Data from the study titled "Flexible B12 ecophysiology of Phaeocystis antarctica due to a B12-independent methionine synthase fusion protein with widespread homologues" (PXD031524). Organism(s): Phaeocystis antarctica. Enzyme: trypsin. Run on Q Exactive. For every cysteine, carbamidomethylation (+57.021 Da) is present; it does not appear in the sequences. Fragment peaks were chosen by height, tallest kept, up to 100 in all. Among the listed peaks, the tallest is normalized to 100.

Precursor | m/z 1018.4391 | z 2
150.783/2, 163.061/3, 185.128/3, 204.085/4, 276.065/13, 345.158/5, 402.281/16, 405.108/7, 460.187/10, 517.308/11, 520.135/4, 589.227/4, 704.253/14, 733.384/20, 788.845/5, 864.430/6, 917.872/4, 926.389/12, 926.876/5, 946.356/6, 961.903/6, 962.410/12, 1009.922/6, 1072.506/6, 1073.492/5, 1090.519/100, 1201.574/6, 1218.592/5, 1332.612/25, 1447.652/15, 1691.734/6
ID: LACDEDNQPEMSEDRVK (almost certain, 99%)
Theoretical neutral mass: 2034.8623 Da
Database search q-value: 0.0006
Protein's organism: Phaeocystis antarctica
Neutral mass: 2034.864 Da
Stretches of unproven order: P9-E10, S12-E13, R15-K17
Fragment matches:
ion	m/z
y(9)	1090.52
y(11)	1332.61
y(6)	733.38
y(3)	402.28
y(12)	1447.65
b(6)	704.25
int. CD	276.07
y(16) 2+ iso1	962.41
y(15) 2+	926.39
y(4)	517.31
b(4)	460.19
int. CDE	405.11
b(8)	946.36
p-NH3 2+	1009.92
y(14)	1691.73
y(16) 2+	961.90
y(9)-H2O	1072.51
y(7)	864.43
b(3)	345.16
y(10)	1218.59
y(9)-NH3	1073.49
y(13) 2+	788.85
y(15)-NH3 2+	917.87
b(5)	589.23
int. CDED	520.14
b(2)	185.13